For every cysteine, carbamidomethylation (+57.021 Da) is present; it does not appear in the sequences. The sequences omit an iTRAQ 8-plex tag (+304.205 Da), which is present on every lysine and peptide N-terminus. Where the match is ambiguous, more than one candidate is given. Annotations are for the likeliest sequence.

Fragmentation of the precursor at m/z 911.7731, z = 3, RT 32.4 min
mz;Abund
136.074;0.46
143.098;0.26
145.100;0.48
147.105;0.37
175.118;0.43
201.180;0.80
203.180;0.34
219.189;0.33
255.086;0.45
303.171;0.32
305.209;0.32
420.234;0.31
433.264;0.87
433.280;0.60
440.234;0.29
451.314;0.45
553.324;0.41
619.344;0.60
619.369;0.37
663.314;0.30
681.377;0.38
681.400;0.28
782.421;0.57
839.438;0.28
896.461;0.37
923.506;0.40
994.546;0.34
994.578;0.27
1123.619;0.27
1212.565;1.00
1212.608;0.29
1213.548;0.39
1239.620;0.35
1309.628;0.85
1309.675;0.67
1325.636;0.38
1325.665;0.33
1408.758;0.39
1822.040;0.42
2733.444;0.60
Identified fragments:
y1 +R 175.118
y3 +HQ 440.234
y4 +L 553.324
y5 +Q 681.377
y7 +EL 923.506
y8 +A 994.546
y11 +ADE 1309.628
b1 +Q 433.264
b2 +W 619.344
b3 +Y 782.421
b4 +G 839.438
b5 +G 896.461
b8 +SDN 1212.565
b9 +L 1325.636
imm. Y 136.074
Proposed peptide: QWYGGSDNLVADEAELQLHQR 0.99
Mods: only the fixed ones | Monoisotopic mass: 2732.3461 Da | Precursor mass error: -17.8 ppm | Measured neutral mass: 2732.297 Da | Order not shown by the fragments: S6-N8, A11-E13, E15-L16, H19-Q20

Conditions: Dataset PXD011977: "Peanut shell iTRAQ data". organism=Arachis hypogaea. Conditions of this sample: run type: fraction series; material: shell; extract: high-pH reversed-phase peptide fraction; itraq channels: mixed treatment conditions. Digestion was done with trypsin. What were the spectra measured on? TripleTOF 5600.